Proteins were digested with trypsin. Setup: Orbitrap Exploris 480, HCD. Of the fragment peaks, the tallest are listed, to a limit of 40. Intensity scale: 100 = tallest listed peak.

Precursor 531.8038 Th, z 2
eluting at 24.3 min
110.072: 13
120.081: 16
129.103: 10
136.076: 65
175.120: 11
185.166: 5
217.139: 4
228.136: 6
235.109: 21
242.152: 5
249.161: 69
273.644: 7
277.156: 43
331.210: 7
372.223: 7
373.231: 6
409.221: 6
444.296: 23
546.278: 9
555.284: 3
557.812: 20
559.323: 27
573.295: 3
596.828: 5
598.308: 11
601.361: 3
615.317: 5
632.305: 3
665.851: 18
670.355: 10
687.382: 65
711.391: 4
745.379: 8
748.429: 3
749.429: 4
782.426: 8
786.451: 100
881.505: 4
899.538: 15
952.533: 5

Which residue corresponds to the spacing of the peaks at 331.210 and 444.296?
A gap of 113.086 fits leucine or isoleucine (L/I), residue mass 113.084.

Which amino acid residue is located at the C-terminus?
R, arginine.

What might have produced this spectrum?
YLVQDLGVR
P(correct): 99%

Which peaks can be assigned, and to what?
{"136.08": "Imm-Y", "175.12": "y_1", "228.14": "int VQ", "249.16": "a_2", "277.16": "b_2", "331.21": "y_3", "444.30": "y_4", "559.32": "y_5", "670.36": "y_6-NH3", "687.38": "y_6", "786.45": "y_7", "899.54": "y_8"}
Further peaks fit a co-eluting peptide: ATGVDSLAVAIGTAHGR/3 at m/z 532.63, with y_6 598.31, y_7 711.39, y_8 782.43, y_9 881.51, y_10 952.53